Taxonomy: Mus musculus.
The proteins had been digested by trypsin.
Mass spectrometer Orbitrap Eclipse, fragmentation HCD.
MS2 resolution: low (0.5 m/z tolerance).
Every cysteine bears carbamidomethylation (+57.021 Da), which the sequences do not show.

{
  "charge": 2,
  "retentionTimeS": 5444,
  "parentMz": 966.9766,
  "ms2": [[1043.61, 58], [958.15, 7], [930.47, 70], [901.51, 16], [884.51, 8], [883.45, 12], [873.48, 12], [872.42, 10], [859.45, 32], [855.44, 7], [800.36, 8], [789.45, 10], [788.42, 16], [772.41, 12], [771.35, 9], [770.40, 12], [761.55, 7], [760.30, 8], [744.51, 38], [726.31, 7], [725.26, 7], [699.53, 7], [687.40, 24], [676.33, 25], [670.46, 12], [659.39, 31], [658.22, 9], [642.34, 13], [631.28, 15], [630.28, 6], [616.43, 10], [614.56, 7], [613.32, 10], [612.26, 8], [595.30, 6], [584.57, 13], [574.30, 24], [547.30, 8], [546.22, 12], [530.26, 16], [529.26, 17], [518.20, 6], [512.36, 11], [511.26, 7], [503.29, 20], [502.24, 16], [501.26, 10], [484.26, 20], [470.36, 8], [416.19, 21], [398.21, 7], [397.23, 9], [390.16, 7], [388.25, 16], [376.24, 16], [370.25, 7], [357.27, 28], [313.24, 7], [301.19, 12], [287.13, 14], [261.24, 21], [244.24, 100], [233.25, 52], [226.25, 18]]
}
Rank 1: EMELLGSVAKSESVPEVE [fairly confident]
Modifications: none | Elemental formula: C82H137N19O32S | Monoisotopic mass: 1931.9398 Da | Precursor error: -0.6 ppm | Explained intensity: 29% | Species: Mus musculus | Specificity: one end was not made by the enzyme
Annotated peaks:
376.24 y(3)
659.39 y(6)
788.42 y(7)
261.24 b(2)
390.16 b(3)
503.29 b(4)
616.43 b(5)
760.30 b(7)
859.45 b(8)
930.47 b(9)
770.40 y(7)-H2O
233.25 a(2)
958.15 p-H2O 2+
789.45 y(7) isotope